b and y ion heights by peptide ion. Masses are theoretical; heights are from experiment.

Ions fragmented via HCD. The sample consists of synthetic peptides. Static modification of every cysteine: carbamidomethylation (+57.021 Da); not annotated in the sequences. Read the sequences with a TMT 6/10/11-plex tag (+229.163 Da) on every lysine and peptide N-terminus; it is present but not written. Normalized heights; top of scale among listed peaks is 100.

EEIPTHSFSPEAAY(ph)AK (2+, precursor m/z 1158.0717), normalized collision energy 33
(359.213 : 17) b1
(376.276 : 30) y1
(447.313 : 13) y2
(488.255 : 80) b2
(601.339 : 100) b3
(629.319 : 2) b9²⁺
(690.343 : 12) y3
(698.392 : 5) b4
(742.367 : 3) b11²⁺
(758.855 : 3) y11²⁺
(761.380 : 12) y4
(777.885 : 2) b12²⁺
(799.440 : 15) b5
(813.404 : 2) b13²⁺
(832.417 : 19) y5
(857.906 : 16) y13²⁺
(914.448 : 3) y14²⁺
(936.499 : 18) b6
(978.969 : 2) y15²⁺
(1023.531 : 9) b7
(1058.512 : 34) y7
(1145.544 : 15) y8
(1170.599 : 10) b8
(1257.631 : 8) b9
(1292.613 : 7) y9
(1379.645 : 16) y10
(1483.727 : 5) b11
(1516.703 : 4) y11
(1554.764 : 3) b12
(1714.804 : 17) y13

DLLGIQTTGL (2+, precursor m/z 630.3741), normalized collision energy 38
(132.102 : 4) y1
(189.123 : 10) y2
(290.171 : 6) y3
(345.197 : 10) b1
(391.219 : 1) y4
(458.281 : 16) b2
(571.365 : 23) b3
(628.387 : 100) b4
(741.471 : 57) b5
(869.529 : 22) b6
(970.577 : 3) b7

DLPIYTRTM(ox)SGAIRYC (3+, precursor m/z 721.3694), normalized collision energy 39
(179.048 : 39) y1
(342.112 : 20) y2
(345.197 : 100) b1
(458.281 : 77) b2
(498.213 : 4) y3
(544.819 : 5) b7²⁺
(555.334 : 17) b3
(611.297 : 3) y4
(668.418 : 33) b4
(682.334 : 3) y5
(739.356 : 13) y6
(740.887 : 3) b11²⁺
(776.406 : 2) b12²⁺
(826.388 : 11) y7
(831.481 : 10) b5
(932.529 : 6) b6

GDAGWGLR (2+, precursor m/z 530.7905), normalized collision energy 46
(175.119 : 100) y1
(287.192 : 13) b1
(288.203 : 8) y2
(345.224 : 8) y3
(402.219 : 77) b2
(473.256 : 35) b3
(530.277 : 88) b4
(531.304 : 18) y4
(588.325 : 10) y5
(659.362 : 84) y6
(716.357 : 21) b5
(773.378 : 41) b6
(774.389 : 14) y7

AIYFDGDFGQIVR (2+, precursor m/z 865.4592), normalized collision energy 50
(175.119 : 42) y1
(274.187 : 6) y2
(301.207 : 100) b1
(387.271 : 2) y3
(414.291 : 37) b2
(446.238 : 2) y8²⁺
(572.352 : 2) y5
(577.355 : 19) b3
(719.420 : 8) y6
(724.423 : 3) b4
(839.450 : 5) b5
(891.468 : 2) y8
(896.472 : 1) b6
(1011.498 : 6) b7